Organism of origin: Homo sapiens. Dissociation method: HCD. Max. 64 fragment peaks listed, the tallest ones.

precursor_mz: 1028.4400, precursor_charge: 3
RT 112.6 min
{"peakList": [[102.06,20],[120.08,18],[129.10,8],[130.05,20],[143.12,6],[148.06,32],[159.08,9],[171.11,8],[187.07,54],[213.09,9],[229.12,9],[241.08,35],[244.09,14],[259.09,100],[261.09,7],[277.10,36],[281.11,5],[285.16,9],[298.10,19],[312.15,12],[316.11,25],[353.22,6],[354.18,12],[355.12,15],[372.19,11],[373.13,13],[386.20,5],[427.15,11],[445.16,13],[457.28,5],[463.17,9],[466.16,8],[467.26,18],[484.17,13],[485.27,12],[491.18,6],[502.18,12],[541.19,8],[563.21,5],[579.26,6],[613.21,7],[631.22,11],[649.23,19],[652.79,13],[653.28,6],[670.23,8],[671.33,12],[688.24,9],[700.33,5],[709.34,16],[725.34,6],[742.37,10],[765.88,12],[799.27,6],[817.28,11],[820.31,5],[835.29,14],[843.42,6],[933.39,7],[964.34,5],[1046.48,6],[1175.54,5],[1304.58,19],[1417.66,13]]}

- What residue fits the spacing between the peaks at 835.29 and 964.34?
  The spacing comes out at 129.05. That corresponds to glutamate (E), residue mass 129.04.

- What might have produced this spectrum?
  AVNSLGEATC(cam)TAELIVETMEEGEGEGEEE
Posterior probability: 0.99
Could also be: none

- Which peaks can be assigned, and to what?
  E immonium (102.06), y(1)-H2O (130.05), a(2) (143.12), y(1) (148.06), internal-GE-CO (159.08), b(2) (171.11), internal-GE (187.07), internal-VE (229.12), internal-GEG (244.09), y(2)-H2O (259.09), internal-ME (261.09), y(2) (277.10), b(3) (285.16), internal-EEG-H2O (298.10), internal-EEG (316.11), b(4)-H2O (354.18), b(4) (372.19), internal-EGEG (373.13), y(4)-H2O (445.16), a(5) (457.28), y(4) (463.17), b(5)-H2O (467.26), b(5) (485.27), internal-ETME (491.18), y(6)-H2O (631.22), y(6) (649.23), b(7) (671.33), b(8)-NH3 (725.34), b(8) (742.37), y(8)-H2O (817.28), y(8) (835.29), b(9) (843.42), y(9) (964.34), b(12) (1175.54), b(13) (1304.58), b(14) (1417.66)

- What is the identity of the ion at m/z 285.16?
  The ion b(3) accounts for m/z 285.16: the first 3 residues (AVN), charge 1+.